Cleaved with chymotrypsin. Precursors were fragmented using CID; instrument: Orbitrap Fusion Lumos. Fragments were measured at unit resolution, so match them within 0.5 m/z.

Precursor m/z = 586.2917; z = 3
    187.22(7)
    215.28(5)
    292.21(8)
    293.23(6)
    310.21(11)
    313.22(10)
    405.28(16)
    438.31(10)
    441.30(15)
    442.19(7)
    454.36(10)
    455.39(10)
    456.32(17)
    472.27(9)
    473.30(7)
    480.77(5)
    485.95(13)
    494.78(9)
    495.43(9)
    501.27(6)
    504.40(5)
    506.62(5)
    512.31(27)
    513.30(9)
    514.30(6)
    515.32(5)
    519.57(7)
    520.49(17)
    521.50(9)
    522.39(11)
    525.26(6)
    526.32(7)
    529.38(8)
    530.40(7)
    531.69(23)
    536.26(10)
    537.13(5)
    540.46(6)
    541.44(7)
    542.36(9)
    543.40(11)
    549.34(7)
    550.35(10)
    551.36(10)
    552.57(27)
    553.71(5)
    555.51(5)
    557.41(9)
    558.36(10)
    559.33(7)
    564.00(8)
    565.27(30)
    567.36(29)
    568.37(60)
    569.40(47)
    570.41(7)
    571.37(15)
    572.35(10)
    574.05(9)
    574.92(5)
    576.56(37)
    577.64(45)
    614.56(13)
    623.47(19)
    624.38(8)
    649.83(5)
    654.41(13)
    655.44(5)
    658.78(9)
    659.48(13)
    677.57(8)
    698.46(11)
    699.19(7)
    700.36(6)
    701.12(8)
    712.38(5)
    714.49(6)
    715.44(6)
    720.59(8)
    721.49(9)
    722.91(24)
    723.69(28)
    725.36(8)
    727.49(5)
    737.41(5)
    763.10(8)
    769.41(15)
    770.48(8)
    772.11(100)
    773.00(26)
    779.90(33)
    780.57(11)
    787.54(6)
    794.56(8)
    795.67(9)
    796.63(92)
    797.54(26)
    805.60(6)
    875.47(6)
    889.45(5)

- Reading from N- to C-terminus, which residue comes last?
  Phenylalanine [F].

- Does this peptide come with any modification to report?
  Yes. On the peptide: oxidation on M16.

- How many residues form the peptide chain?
  Length: 17 residues.

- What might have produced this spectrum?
  TIGDRFGGALDAAAKM(ox)F, 0.99

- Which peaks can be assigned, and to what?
  187.22 → a2
215.28 → b2
313.22 → y2
438.31 → b9(2+)
441.30 → y3
494.78 → b10(2+)
512.31 → y4
513.30 → y4 iso1
543.40 → b5
552.57 → b11(2+)
565.27 → y5-H2O
623.47 → b13(2+)
654.41 → y6
655.44 → y6 iso1
722.91 → b15(2+)
769.41 → y7
770.48 → y7 iso1
772.11 → y15(2+)
796.63 → b16(2+)
875.47 → b9

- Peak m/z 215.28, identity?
  The identity of the m/z 215.28 peak is b2: the first 2 residues (TI), charge 1+.

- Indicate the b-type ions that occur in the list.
  b2, b5, b9, b10, b11, b13, b15 and b16.

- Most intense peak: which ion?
  m/z 772.11 corresponds to y15(2+), i.e. the last 15 residues (GDRFGGALDAAAKMF), charge 2+.